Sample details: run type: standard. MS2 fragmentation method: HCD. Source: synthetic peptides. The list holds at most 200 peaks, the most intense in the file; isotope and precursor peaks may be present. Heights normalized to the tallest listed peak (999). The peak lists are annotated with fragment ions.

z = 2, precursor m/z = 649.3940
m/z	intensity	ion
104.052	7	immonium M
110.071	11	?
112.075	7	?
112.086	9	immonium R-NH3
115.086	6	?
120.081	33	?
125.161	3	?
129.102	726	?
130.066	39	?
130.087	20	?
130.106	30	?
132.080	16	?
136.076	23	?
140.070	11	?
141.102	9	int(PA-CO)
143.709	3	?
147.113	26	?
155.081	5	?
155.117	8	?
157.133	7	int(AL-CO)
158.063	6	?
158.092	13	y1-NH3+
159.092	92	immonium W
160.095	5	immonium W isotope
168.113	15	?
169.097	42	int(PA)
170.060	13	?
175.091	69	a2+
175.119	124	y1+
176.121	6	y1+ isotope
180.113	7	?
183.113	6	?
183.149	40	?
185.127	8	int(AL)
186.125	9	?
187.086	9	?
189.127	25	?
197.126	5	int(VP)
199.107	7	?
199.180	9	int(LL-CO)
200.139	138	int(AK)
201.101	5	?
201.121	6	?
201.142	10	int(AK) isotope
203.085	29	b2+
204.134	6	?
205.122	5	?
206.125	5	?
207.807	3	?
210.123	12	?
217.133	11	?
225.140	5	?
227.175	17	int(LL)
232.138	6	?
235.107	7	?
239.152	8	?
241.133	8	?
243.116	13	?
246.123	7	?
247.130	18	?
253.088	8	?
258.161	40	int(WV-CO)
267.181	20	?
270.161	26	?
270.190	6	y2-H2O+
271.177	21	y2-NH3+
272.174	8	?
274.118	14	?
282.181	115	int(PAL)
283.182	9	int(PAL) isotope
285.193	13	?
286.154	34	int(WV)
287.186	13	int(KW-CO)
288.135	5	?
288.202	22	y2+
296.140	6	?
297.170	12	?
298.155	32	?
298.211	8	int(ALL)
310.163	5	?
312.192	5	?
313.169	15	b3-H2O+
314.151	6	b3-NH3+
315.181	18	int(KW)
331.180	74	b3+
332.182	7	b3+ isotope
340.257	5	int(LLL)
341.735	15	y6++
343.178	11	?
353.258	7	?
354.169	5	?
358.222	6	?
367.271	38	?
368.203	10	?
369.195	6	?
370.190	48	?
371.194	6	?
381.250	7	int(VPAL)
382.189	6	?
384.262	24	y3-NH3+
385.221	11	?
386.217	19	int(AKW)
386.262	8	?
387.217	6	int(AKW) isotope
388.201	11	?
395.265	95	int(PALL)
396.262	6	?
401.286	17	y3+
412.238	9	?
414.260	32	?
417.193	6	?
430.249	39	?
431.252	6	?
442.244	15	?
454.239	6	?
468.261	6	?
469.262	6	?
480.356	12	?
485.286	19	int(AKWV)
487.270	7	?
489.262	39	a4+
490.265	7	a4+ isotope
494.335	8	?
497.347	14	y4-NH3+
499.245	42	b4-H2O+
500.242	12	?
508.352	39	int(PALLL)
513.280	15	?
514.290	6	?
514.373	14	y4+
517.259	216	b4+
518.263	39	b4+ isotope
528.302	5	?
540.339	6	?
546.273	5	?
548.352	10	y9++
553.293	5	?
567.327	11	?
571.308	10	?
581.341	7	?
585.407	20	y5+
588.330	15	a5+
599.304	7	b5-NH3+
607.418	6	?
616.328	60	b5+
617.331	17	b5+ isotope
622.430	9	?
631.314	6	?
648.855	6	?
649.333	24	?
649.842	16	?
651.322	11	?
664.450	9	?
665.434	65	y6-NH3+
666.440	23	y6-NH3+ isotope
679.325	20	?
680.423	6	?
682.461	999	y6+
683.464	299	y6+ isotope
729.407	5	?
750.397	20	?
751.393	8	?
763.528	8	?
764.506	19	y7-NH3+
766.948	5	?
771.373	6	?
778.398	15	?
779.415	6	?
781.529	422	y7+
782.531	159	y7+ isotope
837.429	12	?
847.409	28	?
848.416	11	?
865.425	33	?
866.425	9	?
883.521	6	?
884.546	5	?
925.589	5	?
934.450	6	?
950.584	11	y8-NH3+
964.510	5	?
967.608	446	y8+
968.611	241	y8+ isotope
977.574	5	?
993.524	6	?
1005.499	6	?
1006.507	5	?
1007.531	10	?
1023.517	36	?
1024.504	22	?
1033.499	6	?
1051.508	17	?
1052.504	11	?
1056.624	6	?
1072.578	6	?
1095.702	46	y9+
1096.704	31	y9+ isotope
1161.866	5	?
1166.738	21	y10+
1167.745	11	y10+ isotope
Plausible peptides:
1. MAKWVPALLLR | firm
PTMs: none | Monoisotopic mass: 1296.7740 Da | Explained intensity: 67% | Bond coverage: 10 of 10 | Measured neutral mass: 1296.773 Da | Order taken from the database: none